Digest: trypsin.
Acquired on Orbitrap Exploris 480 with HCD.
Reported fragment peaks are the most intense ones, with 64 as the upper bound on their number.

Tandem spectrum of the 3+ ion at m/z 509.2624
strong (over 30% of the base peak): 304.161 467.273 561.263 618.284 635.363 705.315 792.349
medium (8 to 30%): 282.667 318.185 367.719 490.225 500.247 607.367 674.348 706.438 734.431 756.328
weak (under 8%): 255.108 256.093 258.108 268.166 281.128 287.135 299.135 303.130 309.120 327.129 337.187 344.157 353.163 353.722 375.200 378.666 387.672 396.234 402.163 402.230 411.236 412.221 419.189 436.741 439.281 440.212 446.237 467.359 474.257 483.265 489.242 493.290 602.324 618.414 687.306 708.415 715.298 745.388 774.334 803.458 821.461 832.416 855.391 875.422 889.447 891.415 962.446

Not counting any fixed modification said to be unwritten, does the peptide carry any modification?
No, none.

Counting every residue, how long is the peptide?
A total of 16 residues.

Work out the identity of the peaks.
y(2) (304.16) | y(3) (419.19) | y(4) (490.23) | y(5) (561.26) | y(6) (618.28) | y(7) (705.32) | y(7)^2+ (353.16) | y(8) (792.35) | y(9) (891.42) | y(10) (962.45) | b(4) (396.23) | b(5) (467.27) | b(6)^2+ (282.67) | b(7) (635.36) | b(7)^2+ (318.19) | b(8) (734.43) | b(8)^2+ (367.72) | b(9) (821.46) | b(9)^2+ (411.24) | b(11)^2+ (483.27) | y(2)-NH3 (287.14) | y(3)-NH3 (402.16) | y(7)-H2O (687.31) | y(7)-H2O^2+ (344.16) | y(8)-H2O (774.33) | y(8)-H2O^2+ (387.67) | b(9)-H2O (803.46) | b(9)-H2O^2+ (402.23) | b(10)-NH3^2+ (446.24) | b(11)-H2O^2+ (474.26) | a(5) (439.28) | a(7) (607.37) | a(8) (706.44) | int. PAV (268.17) | int. SSGA (303.13) | int. PAAP (337.19)

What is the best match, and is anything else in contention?
ARPAAPAVSSGAADER
Estimated probability: 0.99
Likely interfering peptide: AADSAIADGAR (2+, m/z 509.25): b(3) (258.11) | y(5) (489.24) | y(6) (602.32) | y(9) (875.42)